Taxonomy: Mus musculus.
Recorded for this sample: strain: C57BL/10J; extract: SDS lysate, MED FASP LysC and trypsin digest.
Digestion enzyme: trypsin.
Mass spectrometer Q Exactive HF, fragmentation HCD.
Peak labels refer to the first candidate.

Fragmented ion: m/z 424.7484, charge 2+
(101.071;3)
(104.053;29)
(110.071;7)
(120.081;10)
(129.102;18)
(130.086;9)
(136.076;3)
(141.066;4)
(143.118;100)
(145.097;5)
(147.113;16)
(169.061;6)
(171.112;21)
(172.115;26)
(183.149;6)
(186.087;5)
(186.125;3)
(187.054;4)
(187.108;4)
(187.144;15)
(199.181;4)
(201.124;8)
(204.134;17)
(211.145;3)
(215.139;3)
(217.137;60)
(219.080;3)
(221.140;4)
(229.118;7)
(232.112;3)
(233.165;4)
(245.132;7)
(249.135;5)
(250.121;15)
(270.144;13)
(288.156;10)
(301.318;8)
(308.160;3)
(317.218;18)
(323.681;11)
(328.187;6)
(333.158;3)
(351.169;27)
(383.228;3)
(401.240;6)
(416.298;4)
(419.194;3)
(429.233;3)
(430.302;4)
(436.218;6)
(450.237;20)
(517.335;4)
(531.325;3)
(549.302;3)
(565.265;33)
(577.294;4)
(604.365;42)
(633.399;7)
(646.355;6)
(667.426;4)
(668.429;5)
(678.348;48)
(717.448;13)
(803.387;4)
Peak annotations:
147.11 → y1
204.13 → y2
317.22 → y3
430.30 → y4
517.34 → y5
604.37 → y6
717.45 → y7
245.13 → b2
419.19 → b4
129.10 → y1-H2O
130.09 → y1-NH3
186.13 → y2-H2O
187.11 → y2-NH3
217.14 → a2
270.14 → int LSS-H2O
288.16 → int LSS
401.24 → int LSSI
104.05 → immonium M
Potential peptides: {"MLSSILGK": 0.99}
PTMs: none
Mass error: -1.7 ppm
Explained intensity: 36%
Bond coverage: 7 of 7
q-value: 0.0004
Source protein: SHC-transforming protein 3 (Shc3, Q61120)
Protein positions: 88-95
Organism: Mus musculus
Neutral mass: 847.482 Da
Likely also present: GLLDVTCK/2 at m/z 424.73, with b2 171.11, y2 250.12, y3 351.17, y4 450.24, y5 565.27, y6 678.35